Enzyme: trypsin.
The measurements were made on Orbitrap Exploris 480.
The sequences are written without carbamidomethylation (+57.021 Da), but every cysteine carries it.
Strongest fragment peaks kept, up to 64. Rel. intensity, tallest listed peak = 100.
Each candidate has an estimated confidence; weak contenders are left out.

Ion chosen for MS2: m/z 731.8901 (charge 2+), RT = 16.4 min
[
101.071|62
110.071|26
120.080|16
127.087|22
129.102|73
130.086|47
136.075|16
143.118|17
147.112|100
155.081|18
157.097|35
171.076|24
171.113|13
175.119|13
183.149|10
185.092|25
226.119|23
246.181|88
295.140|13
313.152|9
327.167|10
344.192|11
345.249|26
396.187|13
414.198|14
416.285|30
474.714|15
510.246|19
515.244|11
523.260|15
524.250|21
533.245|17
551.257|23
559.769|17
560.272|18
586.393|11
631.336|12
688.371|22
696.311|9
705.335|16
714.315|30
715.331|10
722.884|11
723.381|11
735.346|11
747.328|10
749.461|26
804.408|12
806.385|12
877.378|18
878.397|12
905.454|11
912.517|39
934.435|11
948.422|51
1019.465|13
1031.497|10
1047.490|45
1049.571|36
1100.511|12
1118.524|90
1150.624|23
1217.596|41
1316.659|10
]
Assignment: SPQTHYYAVAVVK (prob. 0.99)
Formula: C68H103N17O19; Theoretical neutral mass: 1461.7616 Da; Explained intensity: 83%; Bonds covered: 12 of 12; Residues whose order the peaks leave open: none
Peak annotations:
| m/z | ion |
|---|---|
| 147.112 | y1 |
| 246.181 | y2 |
| 345.249 | y3 |
| 416.285 | y4 |
| 586.393 | y6 |
| 749.461 | y7 |
| 912.517 | y8 |
| 1049.571 | y9 |
| 1150.624 | y10 |
| 688.371 | y12^2+ |
| 185.092 | b2 |
| 313.152 | b3 |
| 414.198 | b4 |
| 551.257 | b5 |
| 714.315 | b6 |
| 877.378 | b7 |
| 948.422 | b8 |
| 474.714 | b8^2+ |
| 1047.490 | b9 |
| 524.250 | b9^2+ |
| 1118.524 | b10 |
| 559.769 | b10^2+ |
| 1217.596 | b11 |
| 1316.659 | b12 |
| 129.102 | y1-18 |
| 130.086 | y1-17 |
| 631.336 | y11-17^2+ |
| 295.140 | b3-18 |
| 396.187 | b4-18 |
| 533.245 | b5-18 |
| 696.311 | b6-18 |
| 515.244 | b9-18^2+ |
| 1100.511 | b10-18 |
| 157.097 | a2 |
| 523.260 | a5 |
| 722.884 | p-18^2+ |
| 723.381 | p-17^2+ |
| 143.118 | int(AV-28) |
| 171.113 | int(AV) |
| 226.119 | int(PQ) |
| 327.167 | int(PQT) |
| 101.071 | Q immonium |
| 110.071 | H immonium |
| 136.075 | Y immonium |
| 560.272 | b10^2+ 13C |